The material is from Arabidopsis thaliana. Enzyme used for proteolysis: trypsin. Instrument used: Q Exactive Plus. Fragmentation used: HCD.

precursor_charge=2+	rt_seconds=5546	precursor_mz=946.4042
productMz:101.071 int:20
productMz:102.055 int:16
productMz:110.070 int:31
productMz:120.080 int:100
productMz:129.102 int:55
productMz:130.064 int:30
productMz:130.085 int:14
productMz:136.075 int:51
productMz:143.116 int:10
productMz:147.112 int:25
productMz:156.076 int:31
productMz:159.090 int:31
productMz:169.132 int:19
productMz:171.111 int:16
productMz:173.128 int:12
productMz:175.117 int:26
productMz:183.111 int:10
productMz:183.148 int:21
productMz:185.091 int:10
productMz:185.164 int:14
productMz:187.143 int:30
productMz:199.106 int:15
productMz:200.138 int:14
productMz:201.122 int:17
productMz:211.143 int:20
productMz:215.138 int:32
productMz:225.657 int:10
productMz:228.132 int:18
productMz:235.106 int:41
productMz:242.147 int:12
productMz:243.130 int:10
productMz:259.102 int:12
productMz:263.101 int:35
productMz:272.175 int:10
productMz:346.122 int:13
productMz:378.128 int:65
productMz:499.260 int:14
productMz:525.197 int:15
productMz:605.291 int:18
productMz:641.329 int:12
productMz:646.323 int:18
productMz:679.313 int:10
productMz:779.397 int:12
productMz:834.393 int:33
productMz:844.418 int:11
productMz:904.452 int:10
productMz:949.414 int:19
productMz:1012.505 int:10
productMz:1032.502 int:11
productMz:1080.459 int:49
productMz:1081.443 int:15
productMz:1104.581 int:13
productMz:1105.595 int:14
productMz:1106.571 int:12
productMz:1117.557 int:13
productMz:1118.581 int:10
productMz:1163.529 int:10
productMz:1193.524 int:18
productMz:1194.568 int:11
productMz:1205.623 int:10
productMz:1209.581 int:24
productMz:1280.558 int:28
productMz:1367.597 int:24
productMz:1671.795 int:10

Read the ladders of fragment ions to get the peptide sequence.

Precursor record: m/z 946.4042 | charge 2+ | neutral mass 1890.794 Da.

y ladder as read from the C-terminus, with water plus a proton (19.018) as the base:
y1 156.076: +137.058 = H
y(n) 499.260: +343.184 = an unassigned stretch
y(n) 646.323: +147.063 = F
y(n) 834.393: +188.070 = possibly G + M, or S + T
y(n) 949.414: +115.021 = D
y(n) 1080.459: +131.045 = M
y(n) 1193.524: +113.065 = L/I
y(n) 1280.558: +87.034 = S
y(n) 1367.597: +87.039 = S
How far from the last y ion to MH+? 524.20 = an unassigned stretch

Reading the b ions from the N-terminus, with a proton (1.007) as the start:
b2 263.101: +262.094 = possibly D + F, or M + M
b3 378.128: +115.027 = D
b4 525.197: +147.069 = F

Result: <262.094>DFSSLMD<188.070>F<343.184>H, incomplete where a mass is shown. L is written for L/I.

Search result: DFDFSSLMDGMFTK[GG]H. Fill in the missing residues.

262.094 = DF (calculated 262.095)
188.070 = GM (calculated 188.062)
343.184 = TK[GG] (calculated 343.186)
Peptide mass: 1890.792 Da (calculated).

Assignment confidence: firm, 99%
Fragment assignments: 110.07 -> imm(H), 120.08 -> imm(F), 156.08 -> y1, 235.11 -> a2, 263.10 -> b2, 378.13 -> b3, 499.26 -> y3, 525.20 -> b4, 646.32 -> y4, 834.39 -> y6, 949.41 -> y7, 1080.46 -> y8, 1193.52 -> y9, 1280.56 -> y10, 1367.60 -> y11